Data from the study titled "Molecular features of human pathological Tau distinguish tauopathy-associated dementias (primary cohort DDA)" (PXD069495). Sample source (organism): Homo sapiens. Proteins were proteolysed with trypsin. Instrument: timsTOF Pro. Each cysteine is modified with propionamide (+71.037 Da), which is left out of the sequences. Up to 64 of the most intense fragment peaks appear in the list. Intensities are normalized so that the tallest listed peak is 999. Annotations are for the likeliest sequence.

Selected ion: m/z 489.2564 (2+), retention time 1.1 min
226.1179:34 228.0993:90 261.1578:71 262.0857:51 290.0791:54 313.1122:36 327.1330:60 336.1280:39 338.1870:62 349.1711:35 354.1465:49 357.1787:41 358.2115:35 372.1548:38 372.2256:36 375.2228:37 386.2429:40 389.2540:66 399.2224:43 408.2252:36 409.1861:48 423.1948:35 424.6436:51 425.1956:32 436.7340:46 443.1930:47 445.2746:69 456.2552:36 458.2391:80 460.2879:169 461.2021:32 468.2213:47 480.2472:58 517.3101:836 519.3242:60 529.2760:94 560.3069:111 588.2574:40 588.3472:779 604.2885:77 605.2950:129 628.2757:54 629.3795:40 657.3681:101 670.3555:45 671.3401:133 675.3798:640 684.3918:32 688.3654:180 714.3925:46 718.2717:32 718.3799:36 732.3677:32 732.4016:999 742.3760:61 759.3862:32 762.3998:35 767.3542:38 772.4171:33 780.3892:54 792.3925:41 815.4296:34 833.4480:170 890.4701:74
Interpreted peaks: 228.10 (b3-H2O), 372.15 (b5-H2O), 372.23 (y3-NH3), 389.25 (y3), 408.23 (y9-H2O^2+), 436.73 (y10-H2O^2+), 443.19 (b6-H2O), 460.29 (y4), 461.20 (b6), 480.25 (precursor-H2O^2+), 517.31 (y5), 588.35 (y6), 657.37 (y7-H2O), 675.38 (y7), 714.39 (y8-H2O), 732.40 (y8), 833.45 (y9), 890.47 (y10)
Best hit: SGTGSAGATIR
Conf.: 99%
PTMs: none
Monoisotopic mass: 976.4938 Da
Share of listed intensity explained: 63%
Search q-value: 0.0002
Species: Homo sapiens
Termini: one end was not made by the enzyme